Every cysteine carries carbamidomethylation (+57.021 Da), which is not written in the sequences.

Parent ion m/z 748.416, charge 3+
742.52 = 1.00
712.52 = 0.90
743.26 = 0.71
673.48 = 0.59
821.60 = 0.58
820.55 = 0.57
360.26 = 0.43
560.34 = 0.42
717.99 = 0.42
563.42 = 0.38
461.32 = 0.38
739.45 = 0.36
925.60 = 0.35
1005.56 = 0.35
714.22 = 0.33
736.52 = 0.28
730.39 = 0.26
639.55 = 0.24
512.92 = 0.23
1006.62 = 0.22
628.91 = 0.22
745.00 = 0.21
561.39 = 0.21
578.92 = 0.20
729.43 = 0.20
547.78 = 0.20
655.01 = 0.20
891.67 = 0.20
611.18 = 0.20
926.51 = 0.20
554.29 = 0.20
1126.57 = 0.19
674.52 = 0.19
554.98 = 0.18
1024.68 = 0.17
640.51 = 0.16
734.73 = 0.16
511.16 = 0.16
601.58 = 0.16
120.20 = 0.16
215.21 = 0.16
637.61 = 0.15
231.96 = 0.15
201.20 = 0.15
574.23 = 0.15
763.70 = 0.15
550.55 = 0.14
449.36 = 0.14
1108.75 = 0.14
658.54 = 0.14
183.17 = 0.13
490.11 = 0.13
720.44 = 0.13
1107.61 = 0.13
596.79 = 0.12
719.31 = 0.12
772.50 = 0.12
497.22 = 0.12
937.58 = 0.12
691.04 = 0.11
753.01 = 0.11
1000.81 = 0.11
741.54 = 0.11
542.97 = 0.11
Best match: AGFRPEAPVVTLNAFLVTGAGR
Estimated probability: 0.99
Modified residues: none
Chemical formula: C102H163N29O28
Intensity explained: 46%
Backbone bonds with an ion: 11 of 21
Residues whose order the peaks leave open: A1-A7, P8-V9, G19-R22
Peak labels:
| m/z | ion |
|---|---|
| 120.20 | imm. F |
| 215.21 | y2-NH3 |
| 360.26 | y4 |
| 461.32 | y5 |
| 512.92 | b10++ |
| 560.34 | y6 |
| 561.39 | y6 isotope |
| 563.42 | b11++ |
| 601.58 | y12-H2O++ |
| 673.48 | y7 |
| 674.52 | y7 isotope |
| 712.52 | b14++ |
| 729.43 | b7 |
| 742.52 | parent-H2O+++ |
| 820.55 | y8 |
| 891.67 | y9 |
| 925.60 | b9 |
| 926.51 | b9 isotope |
| 1005.56 | y10 |
| 1024.68 | b10 |
| 1107.61 | b11-H2O |

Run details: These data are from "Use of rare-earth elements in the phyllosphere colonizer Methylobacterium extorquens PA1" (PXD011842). Material from Methylorubrum extorquens PA1 was analysed. Experimental condition: strain: PA1; material: bacterial cells; setting: in planta (Arabidopsis thaliana phyllosphere). Protein digestion was performed with trypsin. Instrument: Orbitrap Fusion (fragmentation by HCD). MS2 resolution: low (0.5 m/z tolerance).